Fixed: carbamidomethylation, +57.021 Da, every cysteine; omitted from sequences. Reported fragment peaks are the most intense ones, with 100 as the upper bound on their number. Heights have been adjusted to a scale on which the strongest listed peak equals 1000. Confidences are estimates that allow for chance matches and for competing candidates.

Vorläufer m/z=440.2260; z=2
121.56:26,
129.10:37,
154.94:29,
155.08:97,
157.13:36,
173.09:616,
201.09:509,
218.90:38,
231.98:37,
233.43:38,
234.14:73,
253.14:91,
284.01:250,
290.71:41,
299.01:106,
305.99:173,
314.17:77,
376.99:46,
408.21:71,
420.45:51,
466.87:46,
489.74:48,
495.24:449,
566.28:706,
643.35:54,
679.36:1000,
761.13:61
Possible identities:
#1 AELASSSSK (99%)
Chemical formula: C35H62N10O16 | Theoretical neutral mass: 878.4345 Da | Precursor mass error: +3.3 ppm | Measured neutral mass: 878.437 Da
Explained peaks: 234.14 (y2); 408.21 (y4); 495.24 (y5); 566.28 (y6); 679.36 (y7); 201.09 (b2); 314.17 (b3); 129.10 (y1-H2O); 173.09 (a2)

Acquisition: The sample material stems from Homo sapiens. Digestion protease: trypsin. Fragmentation | HCD.